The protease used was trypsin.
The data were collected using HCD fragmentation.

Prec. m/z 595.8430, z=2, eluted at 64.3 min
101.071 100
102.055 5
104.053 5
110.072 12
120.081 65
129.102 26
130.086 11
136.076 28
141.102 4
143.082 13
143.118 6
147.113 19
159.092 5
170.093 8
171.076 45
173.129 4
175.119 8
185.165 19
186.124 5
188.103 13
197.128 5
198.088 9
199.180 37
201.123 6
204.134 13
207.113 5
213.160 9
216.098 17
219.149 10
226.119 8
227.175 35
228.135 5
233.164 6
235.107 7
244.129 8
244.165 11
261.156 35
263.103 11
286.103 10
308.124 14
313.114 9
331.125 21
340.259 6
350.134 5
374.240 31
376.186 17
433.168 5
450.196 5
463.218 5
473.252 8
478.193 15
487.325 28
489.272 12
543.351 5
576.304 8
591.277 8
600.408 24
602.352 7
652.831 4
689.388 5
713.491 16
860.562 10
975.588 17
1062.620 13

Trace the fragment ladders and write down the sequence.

Precursor: m/z 595.8430; charge: 2+; neutral mass: 1189.671 Da.

Reading the y ions from the C-terminus, with water plus a proton (19.018) as the start:
y1 147.113: +128.095 = K
y2 261.156: +114.043 = N
y3 374.240: +113.084 = L/I
y4 487.325: +113.085 = L/I
y5 600.408: +113.083 = L/I
y6 713.491: +113.083 = L/I
y7 860.562: +147.071 = F
y8 975.588: +115.026 = D
y9 1062.620: +87.032 = S
Intact peptide (MH+) less the final y ion: 128.06 = A with the terminal +57.02

Reading the b ions from the N-terminus, with a proton (1.007) as the start:
b2 216.098: +215.091 = a gap (could be N + T, or Q + S, in either order)
b3 331.125: +115.027 = D
b4 478.193: +147.068 = F
b5 591.277: +113.084 = L/I

Match: [Carbamidomethyl]-ASDFLLLLNK, calculated mass 1189.671 Da. Caveat: nothing in these steps tells L from I.

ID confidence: 0.85
Peaks accounted for: 101.07 -> a1+; 120.08 -> Imm-F; 129.10 -> y1-H2O+; 130.09 -> y1-NH3+; 147.11 -> y1+; 188.10 -> a2+; 198.09 -> b2-H2O+; 199.18 -> internal LL-CO; 216.10 -> b2+; 227.18 -> internal LL; 228.14 -> internal LN; 235.11 -> internal DF-CO; 244.13 -> y2-NH3+; 261.16 -> y2+; 263.10 -> internal DF; 313.11 -> b3-H2O+; 331.13 -> b3+; 340.26 -> internal LLL; 350.13 -> internal SDF; 374.24 -> y3+; 376.19 -> internal DFL; 450.20 -> a4+; 463.22 -> internal SDFL; 478.19 -> b4+; 487.33 -> y4+; 489.27 -> internal DFLL; 591.28 -> b5+; 600.41 -> y5+; 713.49 -> y6+; 860.56 -> y7+; 975.59 -> y8+; 1062.62 -> y9+